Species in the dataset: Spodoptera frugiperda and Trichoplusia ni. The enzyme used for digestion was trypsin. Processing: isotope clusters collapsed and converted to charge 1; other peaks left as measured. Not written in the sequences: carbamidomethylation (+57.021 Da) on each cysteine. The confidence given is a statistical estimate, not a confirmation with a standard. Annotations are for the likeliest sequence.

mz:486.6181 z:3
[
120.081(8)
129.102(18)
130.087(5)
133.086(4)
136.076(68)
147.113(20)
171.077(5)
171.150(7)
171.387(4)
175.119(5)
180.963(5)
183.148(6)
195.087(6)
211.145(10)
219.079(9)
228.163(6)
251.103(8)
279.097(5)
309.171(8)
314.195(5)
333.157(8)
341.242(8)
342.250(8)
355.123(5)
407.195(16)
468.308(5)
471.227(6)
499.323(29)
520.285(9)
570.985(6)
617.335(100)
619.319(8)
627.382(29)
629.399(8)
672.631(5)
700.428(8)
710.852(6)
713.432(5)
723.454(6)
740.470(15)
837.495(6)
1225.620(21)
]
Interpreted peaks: 129.102 (y1-18); 130.087 (y1-17); 147.113 (y1); 183.148 (int PL-28); 211.145 (int PL); 309.171 (y5^2+); 314.195 (b6^2+); 407.195 (y3); 471.227 (int PLME); 499.323 (b5); 520.285 (y4); 617.335 (y5); 627.382 (b6); 740.470 (b7)
Ranked matches:
1. KLTGVQLTPLMEK (high, 99%)
Mods: none
Molecular formula: C65H116N16O19S
Calculated monoisotopic mass: 1456.8323 Da
Precursor error: +0.1 ppm
Bonds covered: 7 of 12
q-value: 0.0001
Neutral mass: 1456.832 Da